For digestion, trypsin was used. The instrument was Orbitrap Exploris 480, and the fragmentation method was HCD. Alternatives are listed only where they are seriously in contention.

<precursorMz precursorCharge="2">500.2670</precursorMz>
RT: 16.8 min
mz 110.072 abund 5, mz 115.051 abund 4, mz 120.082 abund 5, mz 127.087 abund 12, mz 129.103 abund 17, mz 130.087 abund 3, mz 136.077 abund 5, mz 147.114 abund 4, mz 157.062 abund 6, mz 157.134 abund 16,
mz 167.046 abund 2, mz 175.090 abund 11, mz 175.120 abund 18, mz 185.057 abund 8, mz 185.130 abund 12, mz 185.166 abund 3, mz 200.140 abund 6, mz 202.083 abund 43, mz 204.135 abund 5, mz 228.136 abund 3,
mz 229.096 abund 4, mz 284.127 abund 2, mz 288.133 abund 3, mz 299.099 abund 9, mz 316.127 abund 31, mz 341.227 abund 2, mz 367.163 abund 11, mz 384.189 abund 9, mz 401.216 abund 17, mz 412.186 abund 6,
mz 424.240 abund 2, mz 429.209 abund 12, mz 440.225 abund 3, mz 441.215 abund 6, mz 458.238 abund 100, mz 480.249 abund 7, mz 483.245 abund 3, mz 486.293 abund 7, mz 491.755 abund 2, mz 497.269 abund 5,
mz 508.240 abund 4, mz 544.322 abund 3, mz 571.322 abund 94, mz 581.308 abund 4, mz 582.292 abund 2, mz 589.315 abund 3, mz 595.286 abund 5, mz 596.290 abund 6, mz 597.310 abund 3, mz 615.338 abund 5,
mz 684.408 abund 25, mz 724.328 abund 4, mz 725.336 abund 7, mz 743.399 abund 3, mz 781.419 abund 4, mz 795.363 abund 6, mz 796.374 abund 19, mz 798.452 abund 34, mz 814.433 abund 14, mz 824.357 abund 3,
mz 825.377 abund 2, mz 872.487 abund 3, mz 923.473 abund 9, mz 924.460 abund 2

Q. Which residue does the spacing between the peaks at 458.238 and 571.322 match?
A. Between the peaks lies a gap of 113.084, matching leucine or isoleucine (L/I), for which the residue mass is 113.084.

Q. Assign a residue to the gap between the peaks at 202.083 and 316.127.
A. gap=114.044; residue=asparagine (N); residue mass=114.043

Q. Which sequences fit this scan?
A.
* SNNLLGPER, confident

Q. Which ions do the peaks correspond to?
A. 175.120 is y1, 401.216 is y3, 458.238 is y4, 571.322 is y5, 684.408 is y6, 798.452 is y7, 202.083 is b2, 316.127 is b3, 429.209 is b4, 384.189 is y3-NH3, 440.225 is y4-H2O, 441.215 is y4-NH3, 781.419 is y7-NH3, 185.057 is b2-NH3, 299.099 is b3-NH3, 412.186 is b4-NH3, 581.308 is b6-H2O, 582.292 is b6-NH3, 288.133 is a3, 491.755 is prec-NH3^2, 200.140 is int. NL-CO, 228.136 is int. NL, 229.096 is int. NN, 284.127 is int. GPE

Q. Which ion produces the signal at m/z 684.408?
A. That's y6 at m/z 684.408, in other words the last 6 residues (LLGPER), charge 1+.

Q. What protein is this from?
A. Histidine kinase (C3Y92_01785, A0A4P6HXP9, Solidesulfovibrio carbinolicus), residues 213 to 221.

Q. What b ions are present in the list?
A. b2, b3 and b4.

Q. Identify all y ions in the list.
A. y1, y3, y4, y5, y6 and y7.